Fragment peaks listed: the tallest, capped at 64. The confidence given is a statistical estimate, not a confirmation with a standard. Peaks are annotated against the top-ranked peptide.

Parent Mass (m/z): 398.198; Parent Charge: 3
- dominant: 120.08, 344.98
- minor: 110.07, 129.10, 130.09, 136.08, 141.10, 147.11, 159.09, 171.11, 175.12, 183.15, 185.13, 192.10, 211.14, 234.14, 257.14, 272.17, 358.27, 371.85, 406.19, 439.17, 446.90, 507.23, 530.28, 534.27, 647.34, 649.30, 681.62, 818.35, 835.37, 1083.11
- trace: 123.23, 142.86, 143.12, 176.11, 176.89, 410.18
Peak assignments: 147.11 -> y1 +K | 234.14 -> y2 +S | 534.27 -> y4 +HY | 649.30 -> y5 +D | 835.37 -> y6 +W | 129.10 -> y1-H2O | 130.09 -> y1-NH3 | 818.35 -> y6-NH3 | 183.15 -> int PL-CO | 211.14 -> int PL | 439.17 -> int WDH | 110.07 -> imm H | 120.08 -> imm F | 136.08 -> imm Y | 159.09 -> imm W
Proposed peptide: FPLWDHYSK
Est. probability: 99%
PTMs: none
Formula: C59H77N13O14
Calculated monoisotopic mass: 1191.5713 Da
Bonds covered: 5 of 8
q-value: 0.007
Order not fixed by the main ion series: F1-L3, H6-Y7

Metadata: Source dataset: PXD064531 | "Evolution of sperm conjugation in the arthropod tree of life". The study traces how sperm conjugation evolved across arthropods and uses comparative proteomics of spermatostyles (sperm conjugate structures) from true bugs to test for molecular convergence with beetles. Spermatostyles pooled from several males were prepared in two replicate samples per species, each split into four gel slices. Conditions of this sample: organism: Cuerna striata; material: spermatostyles (pooled from several males); extract: SDS-PAGE gel slice, in-gel tryptic digest; fraction: gel slice 3. Digestion enzyme: trypsin. Instrument: Orbitrap Fusion Lumos.